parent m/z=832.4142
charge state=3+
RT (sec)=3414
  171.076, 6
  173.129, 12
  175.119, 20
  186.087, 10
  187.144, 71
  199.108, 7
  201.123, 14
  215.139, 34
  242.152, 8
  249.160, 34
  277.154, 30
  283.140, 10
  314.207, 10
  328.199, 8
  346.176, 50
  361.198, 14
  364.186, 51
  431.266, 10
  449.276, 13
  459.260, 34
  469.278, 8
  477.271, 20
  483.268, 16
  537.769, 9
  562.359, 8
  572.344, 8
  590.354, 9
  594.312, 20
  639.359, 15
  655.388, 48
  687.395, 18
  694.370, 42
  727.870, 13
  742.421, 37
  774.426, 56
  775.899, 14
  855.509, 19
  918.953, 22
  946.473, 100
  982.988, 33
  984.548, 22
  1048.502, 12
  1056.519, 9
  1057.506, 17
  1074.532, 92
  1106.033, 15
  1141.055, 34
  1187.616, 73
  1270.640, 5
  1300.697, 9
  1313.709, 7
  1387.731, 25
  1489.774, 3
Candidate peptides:
  TIANMFGSCEKETVELSPTGRPK (confidence 90%)
Molecular formula: C106H175N29O36S2; Cleavages seen: 8 of 22; Observed mass: 2494.221 Da; Order not shown by the fragments: T1-I2, A3-M5, F6-K11, E12-V14, P18-G20, R21-K23
Annotation: 187.144 a2, 215.139 b2, 328.199 y6(2+), 655.388 y6, 742.421 y7, 855.509 y8, 982.988 y18(2+), 984.548 y9, 1048.502 b20(2+), 1141.055 y21(2+), 1313.709 y12
Likely interfering peptide: LYSILQGDSPTKWR, charge 2, m/z 832.44; its peaks: 175.119 y1, 277.154 b2, 361.198 y2, 364.186 b3, 477.271 b4, 590.354 b5, 687.395 y5, 774.426 y6, 946.473 y8, 1074.532 y9, 1187.616 y10, 1300.697 y11, 1387.731 y12, 1489.774 b13

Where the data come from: Species of origin: Mus musculus. Sample details: material: nuclear extract; extract: GFP-trap immunoprecipitate. The protease used was trypsin. The fragmentation method was HCD, and the measurements were made on Q Exactive HF-X.